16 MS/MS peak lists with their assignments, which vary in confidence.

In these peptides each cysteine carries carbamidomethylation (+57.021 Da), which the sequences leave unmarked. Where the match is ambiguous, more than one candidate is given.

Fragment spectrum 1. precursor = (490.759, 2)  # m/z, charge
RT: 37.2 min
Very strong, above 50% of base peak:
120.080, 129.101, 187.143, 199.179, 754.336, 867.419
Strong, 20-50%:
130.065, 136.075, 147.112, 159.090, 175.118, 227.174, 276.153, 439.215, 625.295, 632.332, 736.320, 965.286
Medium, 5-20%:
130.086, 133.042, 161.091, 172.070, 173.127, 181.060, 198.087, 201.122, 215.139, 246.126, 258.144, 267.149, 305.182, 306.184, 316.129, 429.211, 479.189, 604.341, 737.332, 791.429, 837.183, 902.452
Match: ILEWYEK [99%]
Precursor neutral mass: 979.503 Da
Annotated peaks: 147.11 y1, 276.15 y2, 439.22 y3, 625.30 y4, 754.34 y5, 867.42 y6, 227.17 b2, 129.10 y1-H2O, 130.09 y1-NH3, 258.14 y2-H2O, 736.32 y5-H2O, 199.18 a2, 316.13 int EW, 429.21 int LEW, 479.19 int EWY, 136.08 imm Y, 159.09 imm W

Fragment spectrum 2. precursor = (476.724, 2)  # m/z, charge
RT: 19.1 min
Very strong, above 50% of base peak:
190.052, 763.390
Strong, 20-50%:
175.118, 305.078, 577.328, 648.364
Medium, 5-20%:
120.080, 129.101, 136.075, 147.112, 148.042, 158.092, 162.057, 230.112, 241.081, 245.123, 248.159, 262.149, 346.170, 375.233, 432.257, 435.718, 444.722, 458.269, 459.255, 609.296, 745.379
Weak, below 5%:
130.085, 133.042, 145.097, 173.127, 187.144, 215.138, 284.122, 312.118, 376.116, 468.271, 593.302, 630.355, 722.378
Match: (+42.01)-M(+15.99)DATTLSR [99%]
Precursor neutral mass: 951.433 Da
Annotated peaks: 175.12 y1, 262.15 y2, 375.23 y3, 577.33 y5, 648.36 y6, 763.39 y7, 190.05 b1, 305.08 b2, 376.12 b3, 158.09 y1-NH3, 245.12 y2-NH3, 458.27 y4-H2O, 459.26 y4-NH3, 630.36 y6-H2O, 745.38 y7-H2O, 241.08 b2-CH4SO, 312.12 b3-CH4SO, 162.06 a1, 444.72 precursor-CH4SO++, 187.14 int TL-CO, 215.14 int TL

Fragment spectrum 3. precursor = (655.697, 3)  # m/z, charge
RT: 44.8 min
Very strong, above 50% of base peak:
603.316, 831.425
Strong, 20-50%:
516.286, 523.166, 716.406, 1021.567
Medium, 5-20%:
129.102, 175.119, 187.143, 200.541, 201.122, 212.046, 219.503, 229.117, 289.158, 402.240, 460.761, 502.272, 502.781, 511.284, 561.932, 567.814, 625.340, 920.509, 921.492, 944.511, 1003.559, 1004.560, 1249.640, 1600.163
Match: KVHVIDLDTIDISNLNR [99%]
Precursor neutral mass: 1964.069 Da
Annotated peaks: 175.12 y1, 289.16 y2, 402.24 y3, 516.29 y4, 603.32 y5, 716.41 y6, 831.43 y7, 944.51 y8, 920.51 b8, 460.76 b8++, 1021.57 b9, 511.28 b9++, 625.34 b11++, 1003.56 b9-H2O, 502.27 b9-H2O++, 502.78 b9-NH3++, 201.12 int IS, 229.12 int ID, 1004.56 b9-H2O 13C

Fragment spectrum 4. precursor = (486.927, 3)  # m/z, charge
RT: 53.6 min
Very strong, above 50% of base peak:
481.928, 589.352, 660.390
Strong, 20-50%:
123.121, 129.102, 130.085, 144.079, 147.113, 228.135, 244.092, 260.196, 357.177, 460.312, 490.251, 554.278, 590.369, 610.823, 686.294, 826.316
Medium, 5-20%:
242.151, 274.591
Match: LNEVDDLAESLIK [99%]
Precursor neutral mass: 1457.759 Da
Annotated peaks: 147.11 y1, 260.20 y2, 460.31 y4, 589.35 y5, 660.39 y6, 228.14 b2, 357.18 b3, 686.29 b6, 129.10 y1-H2O, 130.09 y1-NH3, 244.09 int NE

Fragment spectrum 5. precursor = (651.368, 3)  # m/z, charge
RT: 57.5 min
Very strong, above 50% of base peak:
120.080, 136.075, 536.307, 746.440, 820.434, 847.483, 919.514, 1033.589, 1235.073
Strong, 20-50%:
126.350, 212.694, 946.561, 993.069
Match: TKFQPFAVSVTPIIFEK [90%]
Precursor neutral mass: 1951.082 Da
Annotated peaks: 536.31 y4, 746.44 y6, 847.48 y7, 946.56 y8, 1033.59 y9, 820.43 b7, 919.51 b8, 120.08 imm F

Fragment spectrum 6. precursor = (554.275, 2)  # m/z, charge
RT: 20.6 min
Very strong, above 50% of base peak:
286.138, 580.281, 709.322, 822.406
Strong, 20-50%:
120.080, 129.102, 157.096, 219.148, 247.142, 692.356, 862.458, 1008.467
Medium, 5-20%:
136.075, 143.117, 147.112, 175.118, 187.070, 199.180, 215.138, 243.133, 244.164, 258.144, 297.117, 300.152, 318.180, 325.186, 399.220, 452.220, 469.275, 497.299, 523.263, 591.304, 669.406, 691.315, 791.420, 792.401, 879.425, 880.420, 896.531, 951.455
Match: VGELEGAYNR [99%]
Precursor neutral mass: 1106.535 Da
Annotated peaks: 175.12 y1, 452.22 y3, 523.26 y4, 580.28 y5, 709.32 y6, 822.41 y7, 951.46 y8, 1008.47 y9, 157.10 b2, 286.14 b3, 399.22 b4, 691.32 y6-H2O, 129.10 a2, 258.14 a3, 187.07 int GE, 215.14 int EL-CO, 243.13 int EL, 300.15 int GEL, 136.08 imm Y

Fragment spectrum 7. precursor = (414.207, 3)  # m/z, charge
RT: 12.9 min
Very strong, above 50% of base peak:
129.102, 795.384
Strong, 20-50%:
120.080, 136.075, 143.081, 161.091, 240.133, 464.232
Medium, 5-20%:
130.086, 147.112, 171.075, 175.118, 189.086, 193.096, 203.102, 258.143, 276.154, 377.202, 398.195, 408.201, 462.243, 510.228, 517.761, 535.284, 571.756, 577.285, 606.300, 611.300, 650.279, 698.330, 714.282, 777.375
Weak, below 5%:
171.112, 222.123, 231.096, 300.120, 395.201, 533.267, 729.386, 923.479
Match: STEKPSFSTEK [99%]
Precursor neutral mass: 1239.599 Da
Annotated peaks: 147.11 y1, 276.15 y2, 377.20 y3, 464.23 y4, 611.30 y5, 698.33 y6, 795.38 y7, 398.20 y7++, 923.48 y8, 462.24 y8++, 577.29 y10++, 189.09 b2, 777.38 b7, 129.10 y1-H2O, 130.09 y1-NH3, 258.14 y2-H2O, 517.76 y9-H2O++, 171.08 b2-H2O, 300.12 b3-H2O, 161.09 a2, 408.20 precursor-H2O+++, 203.10 int TE-CO, 231.10 int TE, 120.08 imm F

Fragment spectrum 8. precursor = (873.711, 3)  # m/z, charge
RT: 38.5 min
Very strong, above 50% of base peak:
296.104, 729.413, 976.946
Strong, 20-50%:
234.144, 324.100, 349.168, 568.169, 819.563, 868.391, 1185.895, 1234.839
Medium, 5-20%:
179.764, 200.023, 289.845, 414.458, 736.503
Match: CYEDVFANQCDECAKPIGIDSK [90%]
Precursor neutral mass: 2618.111 Da
Annotated peaks: 234.14 y2, 349.17 y3, 729.41 y7, 976.95 y17++, 324.10 b2, 568.17 b4, 296.10 a2

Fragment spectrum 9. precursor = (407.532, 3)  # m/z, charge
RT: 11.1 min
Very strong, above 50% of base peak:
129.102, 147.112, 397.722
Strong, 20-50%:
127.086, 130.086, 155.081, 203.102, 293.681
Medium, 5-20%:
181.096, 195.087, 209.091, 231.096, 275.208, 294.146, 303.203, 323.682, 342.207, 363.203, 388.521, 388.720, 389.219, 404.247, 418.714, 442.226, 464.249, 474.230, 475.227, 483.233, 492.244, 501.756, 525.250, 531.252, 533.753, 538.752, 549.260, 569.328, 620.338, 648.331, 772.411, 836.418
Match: GPTEGDELM(+15.99)KK [99%]
Precursor neutral mass: 1219.574 Da
Annotated peaks: 147.11 y1, 275.21 y2, 836.42 y7, 418.71 y7++, 483.23 y8++, 533.75 y9++, 388.52 y10+++, 155.08 b2, 129.10 y1-H2O, 130.09 y1-NH3, 323.68 y5-H2O++, 474.23 y8-H2O++, 501.76 y9-CH4SO++, 525.25 y9-NH3++, 127.09 a2, 389.22 int LM(+15.99)K

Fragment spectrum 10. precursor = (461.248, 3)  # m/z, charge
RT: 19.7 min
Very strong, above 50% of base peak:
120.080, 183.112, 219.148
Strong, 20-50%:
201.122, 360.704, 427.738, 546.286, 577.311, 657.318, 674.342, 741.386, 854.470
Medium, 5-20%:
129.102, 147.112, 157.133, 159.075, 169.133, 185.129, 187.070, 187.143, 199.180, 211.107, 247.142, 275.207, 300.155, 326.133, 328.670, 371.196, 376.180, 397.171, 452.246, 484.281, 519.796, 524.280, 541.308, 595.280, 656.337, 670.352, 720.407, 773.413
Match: EVDALIAEHEKK [99%]
Precursor neutral mass: 1380.722 Da
Annotated peaks: 147.11 y1, 275.21 y2, 541.31 y4, 670.35 y5, 741.39 y6, 371.20 y6++, 854.47 y7, 427.74 y7++, 484.28 y8++, 519.80 y9++, 577.31 y10++, 129.10 y1-H2O, 524.28 y4-NH3, 211.11 b2-H2O, 326.13 b3-H2O, 397.17 b4-H2O, 201.12 a2, 300.16 int DAL

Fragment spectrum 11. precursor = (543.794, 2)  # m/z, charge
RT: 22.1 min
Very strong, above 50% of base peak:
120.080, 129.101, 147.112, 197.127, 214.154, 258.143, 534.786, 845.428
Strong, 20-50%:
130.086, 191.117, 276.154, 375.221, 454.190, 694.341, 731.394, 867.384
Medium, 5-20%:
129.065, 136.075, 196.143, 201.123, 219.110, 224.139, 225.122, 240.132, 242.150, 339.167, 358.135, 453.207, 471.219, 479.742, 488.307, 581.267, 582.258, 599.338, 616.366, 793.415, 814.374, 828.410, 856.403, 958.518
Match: QLNDQLVEK [99%]
Precursor neutral mass: 1085.573 Da
Annotated peaks: 147.11 y1, 276.15 y2, 375.22 y3, 488.31 y4, 616.37 y5, 731.39 y6, 845.43 y7, 958.52 y8, 242.15 b2, 471.22 b4, 129.10 y1-H2O, 130.09 y1-NH3, 258.14 y2-H2O, 599.34 y5-NH3, 828.41 y7-NH3, 224.14 b2-H2O, 225.12 b2-NH3, 339.17 b3-NH3, 453.21 b4-H2O, 454.19 b4-NH3, 581.27 b5-H2O, 582.26 b5-NH3, 694.34 b6-H2O, 793.42 b7-H2O, 214.15 a2, 534.79 precursor-H2O++, 358.14 int NDQ

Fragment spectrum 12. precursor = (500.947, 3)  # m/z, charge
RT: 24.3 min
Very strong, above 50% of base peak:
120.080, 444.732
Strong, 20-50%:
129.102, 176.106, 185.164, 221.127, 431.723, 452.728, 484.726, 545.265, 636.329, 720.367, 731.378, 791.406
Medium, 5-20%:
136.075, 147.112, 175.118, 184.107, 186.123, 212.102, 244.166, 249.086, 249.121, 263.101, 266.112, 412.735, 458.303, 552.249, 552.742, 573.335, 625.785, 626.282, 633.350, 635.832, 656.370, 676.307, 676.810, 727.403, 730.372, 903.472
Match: VIQEKDSAIEQLK [60%]
Precursor neutral mass: 1499.819 Da
Annotated peaks: 147.11 y1, 903.47 y8, 129.10 y1-H2O, 635.83 y11-H2O++, 636.33 y11-NH3++, 185.16 a2

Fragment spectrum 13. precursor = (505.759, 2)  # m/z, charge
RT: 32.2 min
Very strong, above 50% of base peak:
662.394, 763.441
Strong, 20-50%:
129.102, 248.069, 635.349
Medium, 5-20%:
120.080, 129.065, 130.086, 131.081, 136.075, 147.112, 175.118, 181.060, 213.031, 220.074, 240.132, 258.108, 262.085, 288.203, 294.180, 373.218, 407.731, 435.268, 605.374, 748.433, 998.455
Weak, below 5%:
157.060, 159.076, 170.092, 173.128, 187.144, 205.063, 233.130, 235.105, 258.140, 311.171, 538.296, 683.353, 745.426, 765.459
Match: SCTGVAFIR [99%]
Precursor neutral mass: 1009.503 Da
Annotated peaks: 175.12 y1, 288.20 y2, 435.27 y3, 605.37 y5, 662.39 y6, 763.44 y7, 248.07 b2, 745.43 y7-H2O, 373.22 y7-H2O++, 220.07 a2, 131.08 int TG-CO, 159.08 int TG, 262.09 int CT, 120.08 imm F

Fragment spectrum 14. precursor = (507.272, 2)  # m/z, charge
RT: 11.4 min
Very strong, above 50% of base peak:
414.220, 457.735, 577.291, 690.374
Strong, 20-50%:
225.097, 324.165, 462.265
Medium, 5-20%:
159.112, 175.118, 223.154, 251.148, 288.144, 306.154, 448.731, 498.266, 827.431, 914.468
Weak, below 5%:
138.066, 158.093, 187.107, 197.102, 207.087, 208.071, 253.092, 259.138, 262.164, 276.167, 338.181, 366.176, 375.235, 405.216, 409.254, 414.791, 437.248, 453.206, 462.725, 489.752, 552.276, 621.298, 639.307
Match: VSHIDSVTR [99%]
Precursor neutral mass: 1012.529 Da
Annotated peaks: 175.12 y1, 276.17 y2, 375.24 y3, 462.27 y4, 577.29 y5, 690.37 y6, 827.43 y7, 414.22 y7++, 914.47 y8, 457.74 y8++, 187.11 b2, 324.17 b3, 437.25 b4, 552.28 b5, 639.31 b6, 158.09 y1-NH3, 259.14 y2-NH3, 405.22 y7-H2O++, 448.73 y8-H2O++, 306.15 b3-H2O, 621.30 b6-H2O, 159.11 a2, 409.25 a4, 498.27 precursor-H2O++, 197.10 int SH-CO, 207.09 int SH-H2O, 223.15 int HI-CO, 225.10 int SH, 251.15 int HI, 338.18 int SHI, 366.18 int HID, 453.21 int SHID

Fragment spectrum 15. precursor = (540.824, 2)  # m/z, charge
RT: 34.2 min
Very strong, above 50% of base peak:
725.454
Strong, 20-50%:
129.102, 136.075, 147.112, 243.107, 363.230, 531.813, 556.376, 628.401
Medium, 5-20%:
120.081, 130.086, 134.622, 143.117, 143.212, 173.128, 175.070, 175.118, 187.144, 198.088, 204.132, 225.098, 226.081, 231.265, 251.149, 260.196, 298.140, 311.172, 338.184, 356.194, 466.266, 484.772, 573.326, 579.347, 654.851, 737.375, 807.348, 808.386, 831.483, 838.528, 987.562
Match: QNLPPSALIK [99%]
Precursor neutral mass: 1079.633 Da
Annotated peaks: 147.11 y1, 260.20 y2, 628.40 y6, 725.45 y7, 363.23 y7++, 838.53 y8, 243.11 b2, 356.19 b3, 129.10 y1-H2O, 130.09 y1-NH3, 225.10 b2-H2O, 226.08 b2-NH3, 338.18 b3-H2O, 531.81 precursor-H2O++, 466.27 int PPSAL, 579.35 int PPSALI

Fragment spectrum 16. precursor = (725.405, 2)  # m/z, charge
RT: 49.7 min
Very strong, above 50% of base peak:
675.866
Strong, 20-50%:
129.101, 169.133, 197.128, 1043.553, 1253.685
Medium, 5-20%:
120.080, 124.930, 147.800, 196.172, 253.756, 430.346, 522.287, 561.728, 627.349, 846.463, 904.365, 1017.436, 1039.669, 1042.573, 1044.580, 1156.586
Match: VPPLGYTTVFVEK [90%]
Precursor neutral mass: 1448.795 Da
Annotated peaks: 522.29 y4, 1043.55 y9, 1253.69 y11, 675.87 y12++, 197.13 b2, 627.35 b6, 129.10 y1-H2O, 169.13 a2, 120.08 imm F

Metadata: The specimen is from Caenorhabditis elegans. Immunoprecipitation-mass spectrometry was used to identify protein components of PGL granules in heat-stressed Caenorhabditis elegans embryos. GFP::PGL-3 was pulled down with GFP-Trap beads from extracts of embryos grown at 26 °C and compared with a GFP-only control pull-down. Protein cleavage by trypsin. Spectra from Orbitrap Exploris 480, fragmentation method HCD.